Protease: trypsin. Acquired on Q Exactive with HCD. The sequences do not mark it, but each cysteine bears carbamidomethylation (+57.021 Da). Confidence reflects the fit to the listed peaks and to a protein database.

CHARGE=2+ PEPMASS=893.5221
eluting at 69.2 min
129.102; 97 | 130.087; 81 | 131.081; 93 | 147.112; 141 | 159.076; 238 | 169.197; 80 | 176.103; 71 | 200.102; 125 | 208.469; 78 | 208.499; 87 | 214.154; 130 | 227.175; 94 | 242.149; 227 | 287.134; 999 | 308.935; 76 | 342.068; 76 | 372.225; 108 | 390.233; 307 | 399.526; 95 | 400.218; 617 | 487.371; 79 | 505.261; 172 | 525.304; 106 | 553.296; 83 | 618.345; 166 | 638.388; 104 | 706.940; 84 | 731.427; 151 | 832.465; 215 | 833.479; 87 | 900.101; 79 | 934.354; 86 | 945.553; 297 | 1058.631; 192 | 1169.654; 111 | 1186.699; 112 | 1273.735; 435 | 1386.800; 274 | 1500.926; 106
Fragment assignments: 147.112: y1 | 390.233: y4 | 505.261: y5 | 618.345: y6 | 731.427: y7 | 832.465: y8 | 945.553: y9 | 1058.631: y10 | 1186.699: y11 | 1273.735: y12 | 1386.800: y13 | 159.076: b2 | 287.134: b3 | 400.218: b4 | 129.102: y1-H2O | 130.087: y1-NH3 | 372.225: y4-H2O | 131.081: a2 | 200.102: int(AQ) | 214.154: int(QI-CO) | 227.175: int(II) | 242.149: int(QI)
Candidate: SAQIISQILTLLDGSVK
Conf.: 0.99
Modified residues: none
Formula: C79H140N20O26
Calculated monoisotopic mass: 1785.0248 Da
Mass error: +2.7 ppm
Share of listed intensity explained: 78%
Bonds covered: 13 of 16
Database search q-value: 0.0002
Measured neutral mass: 1785.030 Da
Residues the ladder does not order: S1-A2, G14-V16